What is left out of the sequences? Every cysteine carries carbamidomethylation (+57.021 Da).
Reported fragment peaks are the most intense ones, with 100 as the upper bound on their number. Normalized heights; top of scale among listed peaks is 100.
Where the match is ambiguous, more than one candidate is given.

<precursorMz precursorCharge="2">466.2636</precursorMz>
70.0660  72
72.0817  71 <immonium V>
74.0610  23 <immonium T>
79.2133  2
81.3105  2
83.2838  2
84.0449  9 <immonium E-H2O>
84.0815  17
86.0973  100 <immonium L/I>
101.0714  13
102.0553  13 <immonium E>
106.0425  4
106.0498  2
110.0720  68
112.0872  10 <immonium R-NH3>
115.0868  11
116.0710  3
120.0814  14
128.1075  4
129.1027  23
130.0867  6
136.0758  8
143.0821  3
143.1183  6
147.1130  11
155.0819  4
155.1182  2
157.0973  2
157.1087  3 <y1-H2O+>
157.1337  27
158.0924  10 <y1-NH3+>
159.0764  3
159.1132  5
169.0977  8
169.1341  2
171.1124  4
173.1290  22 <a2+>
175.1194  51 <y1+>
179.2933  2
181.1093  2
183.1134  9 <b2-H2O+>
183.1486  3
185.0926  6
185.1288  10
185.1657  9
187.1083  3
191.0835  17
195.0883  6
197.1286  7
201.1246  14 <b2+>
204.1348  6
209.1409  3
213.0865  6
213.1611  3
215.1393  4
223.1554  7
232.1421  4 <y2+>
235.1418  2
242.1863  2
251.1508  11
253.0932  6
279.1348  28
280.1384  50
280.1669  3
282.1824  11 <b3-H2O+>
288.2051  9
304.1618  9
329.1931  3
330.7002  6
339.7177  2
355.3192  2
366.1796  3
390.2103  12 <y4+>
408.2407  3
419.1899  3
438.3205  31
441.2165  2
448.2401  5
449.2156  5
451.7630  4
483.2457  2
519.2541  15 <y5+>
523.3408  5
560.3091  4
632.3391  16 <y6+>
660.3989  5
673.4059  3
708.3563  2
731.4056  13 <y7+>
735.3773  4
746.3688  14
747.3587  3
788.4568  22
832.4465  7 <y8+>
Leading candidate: VTVLEASGR
Probability correct: 99%
Calculated mass: 930.5134 Da
Precursor mass error: -0.9 ppm
Share of listed intensity explained: 38%
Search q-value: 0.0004
Residues whose order the peaks leave open: A6-S7

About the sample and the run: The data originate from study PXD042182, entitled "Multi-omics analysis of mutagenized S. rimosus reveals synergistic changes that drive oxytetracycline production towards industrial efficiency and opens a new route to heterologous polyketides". Material from Streptomyces rimosus subsp. rimosus was analysed. Experimental condition: material: cells. The protease here was trypsin. Instrument used: Q Exactive HF. Peaks come from MaxQuant's processed lists, in which most multiply charged fragments are given as 1+.